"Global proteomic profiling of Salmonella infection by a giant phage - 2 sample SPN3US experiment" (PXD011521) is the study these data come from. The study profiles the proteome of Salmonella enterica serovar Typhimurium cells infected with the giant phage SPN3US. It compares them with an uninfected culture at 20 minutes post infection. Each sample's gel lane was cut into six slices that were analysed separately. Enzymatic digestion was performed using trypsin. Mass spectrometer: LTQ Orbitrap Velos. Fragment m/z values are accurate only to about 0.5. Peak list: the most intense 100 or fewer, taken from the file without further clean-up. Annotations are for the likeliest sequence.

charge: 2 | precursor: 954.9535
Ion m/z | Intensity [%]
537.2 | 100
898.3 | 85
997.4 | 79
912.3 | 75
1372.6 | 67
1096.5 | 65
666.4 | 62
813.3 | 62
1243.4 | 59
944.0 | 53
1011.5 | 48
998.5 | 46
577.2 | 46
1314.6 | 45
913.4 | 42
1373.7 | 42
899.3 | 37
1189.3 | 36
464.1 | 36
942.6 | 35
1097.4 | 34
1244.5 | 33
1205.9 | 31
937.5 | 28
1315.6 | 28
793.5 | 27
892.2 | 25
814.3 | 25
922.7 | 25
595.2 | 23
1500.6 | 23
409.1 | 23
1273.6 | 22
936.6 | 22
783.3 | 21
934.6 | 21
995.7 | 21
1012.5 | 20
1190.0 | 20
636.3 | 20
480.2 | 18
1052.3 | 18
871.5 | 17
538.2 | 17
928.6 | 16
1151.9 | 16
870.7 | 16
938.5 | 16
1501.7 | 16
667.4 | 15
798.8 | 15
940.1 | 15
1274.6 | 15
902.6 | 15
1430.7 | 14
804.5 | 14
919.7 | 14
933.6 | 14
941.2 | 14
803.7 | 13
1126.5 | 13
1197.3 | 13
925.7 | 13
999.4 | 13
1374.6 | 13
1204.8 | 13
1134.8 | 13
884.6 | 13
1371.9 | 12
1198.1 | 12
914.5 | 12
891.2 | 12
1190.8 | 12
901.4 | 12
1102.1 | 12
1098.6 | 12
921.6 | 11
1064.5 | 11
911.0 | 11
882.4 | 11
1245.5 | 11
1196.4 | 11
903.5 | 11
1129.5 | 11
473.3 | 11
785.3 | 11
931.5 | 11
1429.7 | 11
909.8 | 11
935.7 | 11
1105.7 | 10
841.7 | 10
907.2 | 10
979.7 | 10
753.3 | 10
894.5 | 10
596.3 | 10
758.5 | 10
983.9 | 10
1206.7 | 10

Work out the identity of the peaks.
| m/z | ion |
|---|---|
| 409.1 | y3 |
| 464.1 | b5-H2O |
| 480.2 | y4 |
| 537.2 | y5 |
| 538.2 | y5 iso1 |
| 577.2 | b6-H2O |
| 595.2 | b6 |
| 596.3 | b6 iso1 |
| 636.3 | y6 |
| 666.4 | b7 |
| 667.4 | b7 iso1 |
| 783.3 | y7 |
| 785.3 | a8 |
| 793.5 | y15++ |
| 813.3 | b8 |
| 814.3 | b8 iso1 |
| 894.5 | b9-H2O |
| 898.3 | y8 |
| 899.3 | y8 iso1 |
| 912.3 | b9 |
| 913.4 | b9 iso1 |
| 997.4 | y9 |
| 998.5 | y9 iso1 |
| 1011.5 | b10 |
| 1012.5 | b10 iso1 |
| 1096.5 | y10 |
| 1097.4 | y10 iso1 |
| 1126.5 | b11 |
| 1243.4 | y11 |
| 1244.5 | y11 iso1 |
| 1273.6 | b12 |
| 1274.6 | b12 iso1 |
| 1314.6 | y12 |
| 1315.6 | y12 iso1 |
| 1372.6 | b13 |
| 1373.7 | b13 iso1 |
| 1429.7 | b14 |
| 1500.6 | b15 |
| 1501.7 | b15 iso1 |

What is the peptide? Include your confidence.
[Gln->pyro-Glu]-QPDGTIAFVVDFVGADM[Oxidation]K, probability 99%

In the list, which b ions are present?
b6, b7, b8, b9, b10, b11, b12, b13, b14 and b15.

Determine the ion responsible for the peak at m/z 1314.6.
m/z 1314.6 is y12: the last 12 residues (AFVVDFVGADMK), charge 1+.